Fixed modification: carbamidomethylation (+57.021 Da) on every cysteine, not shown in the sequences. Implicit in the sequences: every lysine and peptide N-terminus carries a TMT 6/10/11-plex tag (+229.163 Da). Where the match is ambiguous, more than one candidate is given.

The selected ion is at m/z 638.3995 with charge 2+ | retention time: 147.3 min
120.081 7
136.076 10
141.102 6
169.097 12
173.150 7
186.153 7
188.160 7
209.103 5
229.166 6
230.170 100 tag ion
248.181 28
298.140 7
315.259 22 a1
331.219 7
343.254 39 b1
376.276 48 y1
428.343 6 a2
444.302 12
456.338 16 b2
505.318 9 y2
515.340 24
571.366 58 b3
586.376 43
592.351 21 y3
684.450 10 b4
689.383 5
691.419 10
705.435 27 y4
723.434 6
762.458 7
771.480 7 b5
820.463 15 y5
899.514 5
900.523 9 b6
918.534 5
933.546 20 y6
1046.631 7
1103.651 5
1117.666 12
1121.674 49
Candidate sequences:
#1 ILDLSEK, 0.50
#2 LIDLSEK, 0.30
#3 LIDISEK, 0.15
These differ only by I and L, which have the same mass.

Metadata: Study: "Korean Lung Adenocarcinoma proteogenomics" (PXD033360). Sample species: Homo sapiens. Sample details: material: lung tissue; clinical group: never-smoker lung adenocarcinoma without EGFR or ALK alteration; extract: tryptic peptides, high-pH reversed-phase fraction, global proteome; fraction: 7. Protease: trypsin. How were the spectra acquired? On Q Exactive, using HCD.